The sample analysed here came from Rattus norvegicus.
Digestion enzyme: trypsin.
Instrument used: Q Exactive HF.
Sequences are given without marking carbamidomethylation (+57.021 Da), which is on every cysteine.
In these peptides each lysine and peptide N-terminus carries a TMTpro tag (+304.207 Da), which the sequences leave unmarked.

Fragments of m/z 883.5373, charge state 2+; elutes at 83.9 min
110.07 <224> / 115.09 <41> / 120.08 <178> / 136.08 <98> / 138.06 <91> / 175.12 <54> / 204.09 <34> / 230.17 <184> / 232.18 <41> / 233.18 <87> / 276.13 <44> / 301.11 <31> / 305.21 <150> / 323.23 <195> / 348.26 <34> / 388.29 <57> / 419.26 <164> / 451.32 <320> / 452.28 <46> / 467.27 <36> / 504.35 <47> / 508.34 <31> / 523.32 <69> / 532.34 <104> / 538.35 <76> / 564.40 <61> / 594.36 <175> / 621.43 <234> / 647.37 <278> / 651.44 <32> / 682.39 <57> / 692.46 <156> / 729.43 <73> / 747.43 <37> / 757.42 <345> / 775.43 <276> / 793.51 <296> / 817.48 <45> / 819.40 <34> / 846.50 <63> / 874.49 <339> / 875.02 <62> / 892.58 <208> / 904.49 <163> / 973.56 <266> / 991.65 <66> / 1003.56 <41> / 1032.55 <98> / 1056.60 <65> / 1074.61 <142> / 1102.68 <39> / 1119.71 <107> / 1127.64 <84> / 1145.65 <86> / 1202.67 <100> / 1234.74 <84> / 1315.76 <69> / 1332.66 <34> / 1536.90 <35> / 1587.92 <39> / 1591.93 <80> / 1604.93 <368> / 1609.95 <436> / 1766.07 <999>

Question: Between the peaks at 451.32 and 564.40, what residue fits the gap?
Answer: Gap 113.08: leucine or isoleucine (L/I), residue mass 113.08.

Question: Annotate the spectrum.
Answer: 305.21 is tag ion, 419.26 is b1, 451.32 is y1, 504.35 is a2, 532.34 is b2, 564.40 is y2, 621.43 is y3, 647.37 is b3, 692.46 is y4, 747.43 is a4, 757.42 is b4-H2O, 775.43 is b4, 793.51 is y5, 846.50 is a5, 874.49 is b5, 875.02 is precursor-NH3++, 892.58 is y6, 973.56 is b6, 991.65 is y7, 1056.60 is b7-H2O, 1074.61 is b7, 1102.68 is y8-NH3, 1119.71 is y8, 1127.64 is b8-H2O, 1145.65 is b8, 1202.67 is b9, 1234.74 is y9, 1315.76 is b10, 1766.07 is precursor

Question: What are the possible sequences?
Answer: NIDQVVTAGLK
Est. probability: 0.99

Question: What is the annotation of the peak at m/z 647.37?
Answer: At m/z 647.37: b3, corresponding to the first 3 residues (NID), charge 1+.

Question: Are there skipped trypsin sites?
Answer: No missed cleavages.